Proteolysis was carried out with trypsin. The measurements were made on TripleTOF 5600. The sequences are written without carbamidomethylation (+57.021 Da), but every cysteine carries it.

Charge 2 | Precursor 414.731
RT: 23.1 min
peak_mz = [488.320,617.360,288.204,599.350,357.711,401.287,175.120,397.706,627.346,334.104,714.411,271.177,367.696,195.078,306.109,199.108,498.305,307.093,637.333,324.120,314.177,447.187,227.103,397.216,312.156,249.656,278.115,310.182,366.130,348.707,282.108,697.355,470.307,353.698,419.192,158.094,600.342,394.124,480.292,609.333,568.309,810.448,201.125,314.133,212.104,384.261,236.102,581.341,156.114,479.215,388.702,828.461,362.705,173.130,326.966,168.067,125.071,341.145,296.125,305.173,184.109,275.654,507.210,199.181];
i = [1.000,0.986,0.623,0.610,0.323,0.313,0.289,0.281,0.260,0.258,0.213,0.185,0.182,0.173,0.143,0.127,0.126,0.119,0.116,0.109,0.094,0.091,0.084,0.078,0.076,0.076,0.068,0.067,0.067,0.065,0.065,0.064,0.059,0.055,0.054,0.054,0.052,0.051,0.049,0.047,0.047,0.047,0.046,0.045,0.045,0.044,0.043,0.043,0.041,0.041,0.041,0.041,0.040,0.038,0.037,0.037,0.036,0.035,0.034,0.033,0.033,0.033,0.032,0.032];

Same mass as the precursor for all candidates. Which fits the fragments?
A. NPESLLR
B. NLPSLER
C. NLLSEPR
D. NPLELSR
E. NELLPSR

A.

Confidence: almost certain
Ions assigned: y1-NH3 158.094; int. SL-CO 173.130; y1 175.120; a2 184.109; b2-NH3 195.078; int. PE-CO 199.108; int. SL 201.125; b2 212.104; int. PE 227.103; y2-NH3 271.177; y2 288.204; int. PES-H2O 296.125; int. PES 314.133; b3-NH3 324.120; b3 341.145; y6-H2O++ 348.707; y6++ 357.711; y3-NH3 384.261; y3 401.287; y4-H2O 470.307; y4 488.320; y5-H2O 599.350; y5-NH3 600.342; y5 617.360; y6 714.411; precursor 828.461